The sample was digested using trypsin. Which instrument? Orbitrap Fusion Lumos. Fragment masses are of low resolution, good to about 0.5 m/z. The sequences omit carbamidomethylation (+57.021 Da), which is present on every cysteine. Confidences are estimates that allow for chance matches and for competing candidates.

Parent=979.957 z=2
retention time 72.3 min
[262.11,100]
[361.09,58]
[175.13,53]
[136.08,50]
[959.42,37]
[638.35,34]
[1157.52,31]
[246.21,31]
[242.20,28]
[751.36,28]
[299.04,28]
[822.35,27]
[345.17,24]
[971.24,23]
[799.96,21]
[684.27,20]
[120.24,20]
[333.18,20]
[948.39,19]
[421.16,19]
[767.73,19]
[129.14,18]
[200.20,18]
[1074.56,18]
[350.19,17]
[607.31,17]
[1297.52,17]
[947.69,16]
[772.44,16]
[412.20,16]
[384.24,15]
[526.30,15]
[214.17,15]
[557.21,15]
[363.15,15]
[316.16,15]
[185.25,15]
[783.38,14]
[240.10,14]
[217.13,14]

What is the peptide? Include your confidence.
FNVYTIM[Oxidation]DHALGNYER
Estimated probability: 99%

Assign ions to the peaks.
136.08	immonium Y
175.13	y1
262.11	b2
333.18	a3
361.09	b3
607.31	b5-18
638.35	y5
751.36	y6
799.96	y13(2+)
822.35	y7
959.42	y8
971.24	p-18(2+)
1074.56	y9

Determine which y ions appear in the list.
y1, y5, y6, y7, y8, y9 and y13.

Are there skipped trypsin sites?
Count: 0.

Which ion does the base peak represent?
You are looking at b2 at m/z 262.11, which corresponds to the first 2 residues (FN), charge 1+.